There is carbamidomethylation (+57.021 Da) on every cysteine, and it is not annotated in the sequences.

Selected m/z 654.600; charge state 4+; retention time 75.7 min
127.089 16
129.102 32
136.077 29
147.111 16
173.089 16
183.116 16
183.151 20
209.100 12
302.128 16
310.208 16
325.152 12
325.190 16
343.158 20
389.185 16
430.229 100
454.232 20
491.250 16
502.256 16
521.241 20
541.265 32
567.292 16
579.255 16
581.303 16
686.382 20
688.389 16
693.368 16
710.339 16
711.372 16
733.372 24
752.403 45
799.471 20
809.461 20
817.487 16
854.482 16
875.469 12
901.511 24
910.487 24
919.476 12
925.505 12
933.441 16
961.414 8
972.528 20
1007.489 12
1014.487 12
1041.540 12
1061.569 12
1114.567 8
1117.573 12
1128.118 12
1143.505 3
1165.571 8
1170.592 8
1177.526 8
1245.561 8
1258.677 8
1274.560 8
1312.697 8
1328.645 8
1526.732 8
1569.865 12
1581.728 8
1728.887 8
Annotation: y1 +K at 147.111, y4 +PGE at 430.229, y6 +KQ at 686.382, y7 +L at 799.471, y10 +ENQ at 1170.592, y15(2+) at 901.511, y19(2+) at 1128.118, y19(3+) at 752.403, b2 +AT at 173.089, y1-H2O at 129.102, y5-NH3 at 541.265, y8-NH3 at 910.487, b4-H2O at 343.158, internal PLNE at 454.232, imm. Y at 136.077
Best match: ATSTPLNELKNYLENQLKQPGEK, probable
Modifications: none
Formula: C114H187N31O39
Calculated monoisotopic mass: 2614.3602 Da
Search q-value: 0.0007
Neutral mass: 2614.371 Da

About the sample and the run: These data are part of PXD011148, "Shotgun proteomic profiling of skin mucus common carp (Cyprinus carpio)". Species of origin: Cyprinus carpio. Proteolysis was carried out with trypsin. MS used: TripleTOF 5600.